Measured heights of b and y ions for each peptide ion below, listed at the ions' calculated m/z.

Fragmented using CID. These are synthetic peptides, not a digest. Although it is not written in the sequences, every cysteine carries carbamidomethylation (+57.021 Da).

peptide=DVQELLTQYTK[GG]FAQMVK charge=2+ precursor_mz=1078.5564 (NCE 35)
343.161: 50 b3
377.222: 100 y3
472.204: 200 b4
505.280: 130 y4
576.317: 180 y5
585.288: 260 b5
679.350: 20 y10²⁺
698.372: 340 b6
717.367: 60 b11²⁺
723.386: 490 y6
729.874: 60 y11²⁺
786.416: 50 y12²⁺
790.901: 30 b12²⁺
799.420: 230 b7
826.420: 90 b13²⁺
842.958: 70 y13²⁺
890.449: 130 b14²⁺
907.479: 70 y14²⁺
927.478: 210 b8
955.969: 90 b15²⁺
965.524: 450 y7
971.509: 180 y15²⁺
1005.504: 110 b16²⁺
1021.043: 100 y16²⁺
1066.571: 420 y8
1090.542: 190 b9
1191.589: 200 b10
1229.635: 690 y9
1357.693: 470 y10
1433.727: 120 b11
1458.741: 1000 y11
1571.825: 550 y12
1580.796: 60 b12
1651.833: 140 b13
1684.909: 100 y13
1779.891: 170 b14
1813.952: 50 y14

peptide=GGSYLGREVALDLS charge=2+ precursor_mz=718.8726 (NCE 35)
219.134: 10 y2
334.161: 70 y3
447.245: 50 y4
460.235: 20 b9²⁺
478.230: 20 b5
495.754: 60 b10²⁺
518.282: 70 y5
535.251: 10 b6
552.296: 110 b11²⁺
609.809: 830 b12²⁺
617.350: 140 y6
618.335: 20 y11²⁺
661.851: 40 y12²⁺
666.351: 1000 b13²⁺
691.352: 550 b7
820.395: 30 b8
919.463: 220 b9
959.516: 50 y9
990.500: 200 b10
1072.600: 10 y10
1103.584: 480 b11
1218.611: 160 b12

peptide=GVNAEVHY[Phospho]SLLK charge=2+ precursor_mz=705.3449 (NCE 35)
260.197: 90 y2
271.140: 80 b3
342.177: 90 b4
354.177: 10 b7²⁺
373.281: 90 y3
420.704: 20 y6²⁺
460.313: 130 y4
470.239: 90 y7²⁺
471.220: 130 b5
475.692: 30 b8²⁺
519.208: 120 b9²⁺
534.760: 70 y8²⁺
570.288: 350 b6
575.750: 80 b10²⁺
627.300: 1000 y10²⁺
632.292: 270 b11²⁺
676.834: 450 y11²⁺
840.402: 800 y6
939.470: 690 y7
950.377: 130 b8
1037.409: 80 b9
1068.513: 250 y8
1139.550: 140 y9
1150.493: 290 b10
1253.593: 60 y10
1263.577: 630 b11

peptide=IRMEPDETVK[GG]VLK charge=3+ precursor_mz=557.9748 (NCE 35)
201.120: 40 b3²⁺
260.197: 180 y2
270.192: 40 b2
301.205: 50 y4²⁺
314.168: 60 b5²⁺
350.739: 150 y5²⁺
359.265: 230 y3
371.681: 80 b6²⁺
401.233: 260 b3
436.203: 300 b7²⁺
465.785: 120 y7²⁺
486.726: 380 b8²⁺
523.298: 120 y8²⁺
530.276: 820 b4
536.261: 250 b9²⁺
571.824: 210 y9²⁺
601.403: 1000 y4
627.328: 60 b5
636.346: 40 y10²⁺
657.330: 280 b10²⁺
700.472: 550 y5
701.866: 160 y11²⁺
706.864: 280 b11²⁺
742.355: 400 b6
763.406: 940 b12²⁺
779.917: 150 y12²⁺
801.519: 280 y6
871.398: 260 b7
930.562: 80 y7
972.445: 200 b8
1045.589: 10 y8
1071.514: 220 b9

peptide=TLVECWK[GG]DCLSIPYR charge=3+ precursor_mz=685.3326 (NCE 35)
215.139: 90 b2
314.207: 70 b3
338.182: 20 y2
435.235: 600 y3
443.250: 60 b4
454.737: 50 y7²⁺
512.250: 70 y8²⁺
516.253: 30 b7²⁺
548.319: 180 y4
573.766: 60 b8²⁺
603.281: 90 b5
633.319: 120 y9²⁺
635.351: 550 y5
653.781: 110 b9²⁺
710.323: 60 b10²⁺
726.359: 80 y10²⁺
748.435: 150 y6
753.839: 60 b11²⁺
789.360: 90 b6
806.374: 110 y11²⁺
810.381: 90 b12²⁺
858.908: 40 b13²⁺
870.895: 200 y12²⁺
908.466: 60 y7
920.429: 1000 y13²⁺
940.440: 20 b14²⁺
976.971: 40 y14²⁺
1023.493: 60 y8
1031.498: 60 b7
1146.525: 20 b8
1306.555: 20 b9

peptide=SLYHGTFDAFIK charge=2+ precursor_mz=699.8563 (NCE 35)
260.197: 50 y2
364.187: 30 b3
370.703: 20 y6²⁺
407.265: 40 y3
421.226: 10 y7²⁺
449.737: 10 y8²⁺
478.302: 370 y4
496.727: 40 b9²⁺
501.246: 250 b4
518.267: 820 y9²⁺
558.267: 110 b5
570.261: 80 b10²⁺
593.329: 80 y5
599.798: 750 y10²⁺
626.803: 40 b11²⁺
656.340: 100 y11²⁺
659.315: 100 b6
740.398: 110 y6
806.383: 60 b7
841.445: 130 y7
898.467: 1000 y8
921.410: 320 b8
992.447: 110 b9
1035.526: 300 y9
1139.516: 250 b10
1198.589: 80 y10
1252.600: 230 b11

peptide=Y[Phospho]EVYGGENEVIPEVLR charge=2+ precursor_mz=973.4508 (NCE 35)
373.080: 30 b2
387.271: 30 y3
472.148: 30 b3
613.367: 1000 y5
635.211: 20 b4
692.233: 10 b5
726.451: 230 y6
737.880: 50 y13²⁺
749.254: 20 b6
787.415: 30 y14²⁺
825.519: 60 y7
878.297: 30 b7
954.562: 20 y8
1068.605: 40 y9
1121.382: 40 b9
1197.647: 10 y10
1220.451: 140 b10
1254.669: 30 y11
1311.690: 120 y12
1333.535: 480 b11
1474.754: 50 y13
1559.630: 10 b13
1658.699: 10 b14